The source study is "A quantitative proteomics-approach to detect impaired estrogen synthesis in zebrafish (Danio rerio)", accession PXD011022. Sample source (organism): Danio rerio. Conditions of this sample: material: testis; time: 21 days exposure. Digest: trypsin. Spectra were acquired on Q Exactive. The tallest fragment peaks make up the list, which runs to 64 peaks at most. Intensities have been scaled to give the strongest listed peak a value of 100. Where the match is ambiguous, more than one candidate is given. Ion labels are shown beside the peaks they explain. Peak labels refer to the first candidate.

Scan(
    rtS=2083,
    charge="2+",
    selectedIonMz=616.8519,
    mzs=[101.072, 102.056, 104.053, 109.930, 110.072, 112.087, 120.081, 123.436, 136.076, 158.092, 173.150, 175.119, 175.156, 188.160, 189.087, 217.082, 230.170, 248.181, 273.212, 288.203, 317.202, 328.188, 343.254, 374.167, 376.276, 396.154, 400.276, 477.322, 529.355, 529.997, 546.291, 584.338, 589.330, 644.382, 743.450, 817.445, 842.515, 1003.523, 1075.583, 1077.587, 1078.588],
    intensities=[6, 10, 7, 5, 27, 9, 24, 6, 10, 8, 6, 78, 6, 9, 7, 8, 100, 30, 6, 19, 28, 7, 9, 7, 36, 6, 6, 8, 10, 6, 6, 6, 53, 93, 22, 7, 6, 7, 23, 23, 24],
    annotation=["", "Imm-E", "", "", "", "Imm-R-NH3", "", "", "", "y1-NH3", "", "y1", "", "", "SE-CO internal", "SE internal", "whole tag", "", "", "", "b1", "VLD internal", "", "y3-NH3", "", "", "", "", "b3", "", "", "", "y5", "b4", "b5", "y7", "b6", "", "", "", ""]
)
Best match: [TMT6plex]-SVLDVVSER 99%
Chemical formula: C50[13C]4H94N13[15N]O18 | Calculated mass: 1231.6975 Da | Share of listed intensity explained: 59% | Backbone bonds with an ion: 7 of 8 | Neutral mass: 1231.689 Da | Residues whose order the peaks leave open: S7-E8